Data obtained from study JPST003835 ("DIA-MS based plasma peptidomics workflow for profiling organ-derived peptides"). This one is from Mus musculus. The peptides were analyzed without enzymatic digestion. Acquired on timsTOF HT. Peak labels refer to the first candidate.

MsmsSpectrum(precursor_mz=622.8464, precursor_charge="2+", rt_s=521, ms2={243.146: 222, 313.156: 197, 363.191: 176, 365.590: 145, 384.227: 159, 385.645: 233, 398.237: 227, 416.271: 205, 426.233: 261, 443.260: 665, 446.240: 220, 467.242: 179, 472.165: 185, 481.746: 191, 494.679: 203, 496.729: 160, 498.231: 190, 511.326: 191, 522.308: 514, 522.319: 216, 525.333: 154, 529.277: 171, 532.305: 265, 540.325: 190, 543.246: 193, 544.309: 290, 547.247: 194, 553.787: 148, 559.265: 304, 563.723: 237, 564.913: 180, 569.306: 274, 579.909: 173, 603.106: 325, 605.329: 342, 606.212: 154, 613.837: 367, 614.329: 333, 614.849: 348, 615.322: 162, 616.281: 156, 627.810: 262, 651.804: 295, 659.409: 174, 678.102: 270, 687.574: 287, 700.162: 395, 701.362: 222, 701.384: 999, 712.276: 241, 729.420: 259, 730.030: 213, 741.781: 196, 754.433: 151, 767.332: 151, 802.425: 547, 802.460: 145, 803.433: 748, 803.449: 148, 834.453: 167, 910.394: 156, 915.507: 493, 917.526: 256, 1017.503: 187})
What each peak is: {"363.191": "y3 +SKE", "701.384": "y6 +PIQ", "802.425": "y7 +T", "915.507": "y8 +I", "522.308": "y9^2+ +K", "443.260": "b4", "544.309": "b5 +T", "754.433": "b7 +PI", "313.156": "b3-NH3", "426.233": "b4-NH3", "613.837": "prec-H2O^2+", "614.329": "prec-NH3^2+"}
Proposed peptide: SNKITPIQSKE
P(correct): 99%
PTMs: none | Chemical formula: C53H93N15O19 | Precursor error: +0.8 ppm | Explained intensity: 30% | Bond coverage: 6 of 10 | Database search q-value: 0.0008 | Measured neutral mass: 1243.678 Da